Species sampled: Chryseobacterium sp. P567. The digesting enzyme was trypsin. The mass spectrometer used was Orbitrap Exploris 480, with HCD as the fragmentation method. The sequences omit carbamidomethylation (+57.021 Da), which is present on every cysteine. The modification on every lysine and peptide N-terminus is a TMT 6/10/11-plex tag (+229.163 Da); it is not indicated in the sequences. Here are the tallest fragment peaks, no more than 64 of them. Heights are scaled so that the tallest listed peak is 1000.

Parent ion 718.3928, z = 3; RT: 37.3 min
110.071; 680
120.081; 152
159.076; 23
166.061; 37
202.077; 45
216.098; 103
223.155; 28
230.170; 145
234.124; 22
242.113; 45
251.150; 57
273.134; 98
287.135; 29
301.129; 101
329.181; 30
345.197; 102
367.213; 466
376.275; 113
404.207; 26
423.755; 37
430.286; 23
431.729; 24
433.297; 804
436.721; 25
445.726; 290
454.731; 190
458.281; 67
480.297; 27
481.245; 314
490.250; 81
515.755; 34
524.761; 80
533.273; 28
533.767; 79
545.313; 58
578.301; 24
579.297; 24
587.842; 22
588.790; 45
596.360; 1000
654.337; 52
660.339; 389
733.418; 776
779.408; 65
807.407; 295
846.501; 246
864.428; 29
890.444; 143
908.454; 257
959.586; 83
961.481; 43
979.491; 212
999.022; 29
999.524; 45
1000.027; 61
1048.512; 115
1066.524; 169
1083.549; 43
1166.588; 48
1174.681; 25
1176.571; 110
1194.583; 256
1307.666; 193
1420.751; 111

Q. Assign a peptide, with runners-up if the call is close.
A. DISDFTASQLIHYGK (99%)

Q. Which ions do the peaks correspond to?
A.
  110.07 imm H
  120.08 imm F
  159.08 internal AS
  216.10 internal SQ
  223.16 internal IH-CO
  230.17 intact tag
  251.15 internal IH
  273.13 internal HY-CO
  287.14 internal ASQ
  301.13 internal HY
  329.18 internal SQL
  345.20 b1
  367.21 y4++
  376.28 y1
  423.76 y5++
  430.29 a2
  433.30 y2
  458.28 b2
  480.30 y6++
  545.31 b3
  587.84 y8++
  596.36 y3
  660.34 b4
  733.42 y4
  779.41 b12++
  807.41 b5
  846.50 y5
  890.44 b6-H2O
  908.45 b6
  959.59 y6
  961.48 b7-H2O
  979.49 b7
  1048.51 b8-H2O
  1066.52 b8
  1166.59 a9
  1174.68 y8
  1176.57 b9-H2O
  1194.58 b9
  1307.67 b10
  1420.75 b11

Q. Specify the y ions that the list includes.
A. y1, y2, y3, y4, y5, y6 and y8.

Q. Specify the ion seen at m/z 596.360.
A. At m/z 596.360: y3, corresponding to the last 3 residues (YGK), charge 1+.